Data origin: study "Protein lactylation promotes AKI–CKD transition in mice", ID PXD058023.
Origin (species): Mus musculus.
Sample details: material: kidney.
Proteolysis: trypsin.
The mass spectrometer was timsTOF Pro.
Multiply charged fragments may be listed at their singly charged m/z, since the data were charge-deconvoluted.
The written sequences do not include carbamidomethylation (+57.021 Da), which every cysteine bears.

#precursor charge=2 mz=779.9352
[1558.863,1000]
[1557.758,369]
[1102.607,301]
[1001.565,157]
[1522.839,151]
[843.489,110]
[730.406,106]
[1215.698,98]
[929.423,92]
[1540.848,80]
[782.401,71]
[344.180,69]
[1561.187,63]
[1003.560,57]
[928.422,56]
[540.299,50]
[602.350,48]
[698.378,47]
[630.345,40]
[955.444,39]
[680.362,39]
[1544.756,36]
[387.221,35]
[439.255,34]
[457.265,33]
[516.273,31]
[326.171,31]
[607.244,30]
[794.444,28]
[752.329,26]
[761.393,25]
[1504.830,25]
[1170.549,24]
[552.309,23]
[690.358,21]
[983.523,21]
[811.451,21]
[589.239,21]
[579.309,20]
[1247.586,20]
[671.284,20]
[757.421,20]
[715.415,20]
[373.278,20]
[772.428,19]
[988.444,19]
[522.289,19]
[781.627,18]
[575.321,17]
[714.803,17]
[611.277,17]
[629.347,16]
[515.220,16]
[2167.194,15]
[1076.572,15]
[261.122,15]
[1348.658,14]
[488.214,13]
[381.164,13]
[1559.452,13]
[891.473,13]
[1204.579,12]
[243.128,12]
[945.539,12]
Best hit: EK[+86.0368]LTGTIQNDILK
Estimated confidence: highly likely, 90%
Formula: C68H119N17O24
Calculated monoisotopic mass: 1557.8614 Da
Intensity explained: 55%
Cleavages seen: 8 of 12
Measured neutral mass: 1557.856 Da
Order not fixed by the main ion series: G5-T6, N9-D10, I11-K13
Labelled peaks: 373.278 is y3; 602.350 is y5; 730.406 is y6; 843.489 is y7; 1001.565 is y9; 1102.607 is y10; 1215.698 is y11; 715.415 is y12 2+; 344.180 is b2; 457.265 is b3; 326.171 is b2-H2O; 439.255 is b3-H2O; 540.299 is b4-H2O; 698.378 is b6-H2O; 811.451 is b7-H2O; 1558.863 is precursor